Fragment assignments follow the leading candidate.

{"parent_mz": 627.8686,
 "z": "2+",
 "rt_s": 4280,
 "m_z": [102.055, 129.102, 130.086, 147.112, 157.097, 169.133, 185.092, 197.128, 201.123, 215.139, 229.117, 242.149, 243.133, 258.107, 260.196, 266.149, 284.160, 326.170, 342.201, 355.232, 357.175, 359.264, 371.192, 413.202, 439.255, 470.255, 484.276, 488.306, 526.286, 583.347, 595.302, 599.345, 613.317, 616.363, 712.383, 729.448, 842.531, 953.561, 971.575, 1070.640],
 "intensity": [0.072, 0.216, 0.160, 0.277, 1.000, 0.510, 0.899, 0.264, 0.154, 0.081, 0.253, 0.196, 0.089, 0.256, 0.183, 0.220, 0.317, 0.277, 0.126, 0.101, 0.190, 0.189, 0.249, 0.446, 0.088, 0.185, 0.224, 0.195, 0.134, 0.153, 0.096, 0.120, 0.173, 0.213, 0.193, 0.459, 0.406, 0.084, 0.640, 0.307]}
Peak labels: {"y1 +K": 147.112, "y2 +L": 260.196, "y3 +V": 359.264, "y4 +E": 488.306, "y5 +Q": 616.363, "y6 +I": 729.448, "y7 +I": 842.531, "y8 +E": 971.575, "y9 +V": 1070.640, "b2 +SP": 185.092, "b3 +V": 284.160, "b4 +E": 413.202, "b5 +I": 526.286, "y1-H2O": 129.102, "y1-NH3": 130.086, "y8-H2O": 953.561, "b3-H2O": 266.149, "a2": 157.097, "int PV-CO": 169.133, "int PV": 197.128, "int VE-CO": 201.123, "int EI-CO": 215.139, "int VE": 229.117, "int IQ": 242.149, "int EI": 243.133, "int QE": 258.107, "int PVE": 326.170, "int VEI": 342.201, "int IIQ": 355.232, "int QEV": 357.175, "int IQE": 371.192, "int PVEI": 439.255, "int EIIQ": 484.276, "immonium E": 102.055}
Candidates:
- SPVEIIQEVLK, probability 0.99
Mods: none | Molecular formula: C57H99N13O18 | Theoretical neutral mass: 1253.7231 Da | Precursor mass error: -0.4 ppm | Source protein: Ferritin (HMPREF9195_01445, A0AA87NSR1) | Protein positions: 83-93 | Neutral mass: 1253.723 Da | Stretches of unproven order: S1-P2

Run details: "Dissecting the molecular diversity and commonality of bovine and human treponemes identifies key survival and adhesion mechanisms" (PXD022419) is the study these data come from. The sample: material: cell pellet. Digestion was done with trypsin. Measured on Q Exactive.